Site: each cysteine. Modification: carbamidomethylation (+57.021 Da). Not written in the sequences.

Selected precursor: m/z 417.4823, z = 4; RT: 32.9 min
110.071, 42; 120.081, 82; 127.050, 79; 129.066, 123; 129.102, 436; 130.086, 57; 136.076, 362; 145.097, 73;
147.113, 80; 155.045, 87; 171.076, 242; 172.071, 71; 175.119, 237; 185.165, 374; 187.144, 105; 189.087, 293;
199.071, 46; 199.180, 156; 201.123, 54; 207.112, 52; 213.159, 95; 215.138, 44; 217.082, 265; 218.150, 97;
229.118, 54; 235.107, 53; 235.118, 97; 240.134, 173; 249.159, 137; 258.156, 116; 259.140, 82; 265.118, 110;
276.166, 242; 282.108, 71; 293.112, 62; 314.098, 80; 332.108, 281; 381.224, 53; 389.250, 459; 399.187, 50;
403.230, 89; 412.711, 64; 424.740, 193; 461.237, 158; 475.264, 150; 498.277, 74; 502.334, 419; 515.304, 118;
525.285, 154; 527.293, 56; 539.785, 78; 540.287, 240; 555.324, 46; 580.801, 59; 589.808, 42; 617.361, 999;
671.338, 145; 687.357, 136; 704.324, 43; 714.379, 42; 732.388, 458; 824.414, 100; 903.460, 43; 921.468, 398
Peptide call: VIIYEKPHFHGQAK
Chance of being right: 0.99
Lower-ranked matches: none
Molecular formula: C79H119N21O19; Precursor error: +0.6 ppm; Cleavages seen: 11 of 13; Protein match: Very large A-kinase anchor protein (CRYBG3, Q68DQ2); Residues the ladder does not order: V1-I2, G11-Q12
Annotated peaks: 129.10 y1-H2O; 921.47 y8; 185.17 a2; 136.08 imm. Y; 540.29 y5; 461.24 y8(2+); 525.29 y9(2+); 671.34 y11(2+); 687.36 y6; 824.41 y7; 218.15 y2; 213.16 b2; 403.23 y4; 120.08 imm. F; 147.11 y1; 412.71 y7(2+); 580.80 y10-H2O(2+); 130.09 y1-NH3; 201.12 y2-NH3; 704.32 internal-PHFHGQ; 110.07 imm. H; 589.81 y10(2+)

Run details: The biological material was derived from Homo sapiens. Recorded for this sample: clinical group: histologically normal; time: adult; material: ovary; extract: SDS-PAGE gel protein fractionation; method: gel fractionation, LTQ Orbitrap Elite; fraction: 05. Peptides were generated by digestion with trypsin. MS/MS fragmentation: HCD.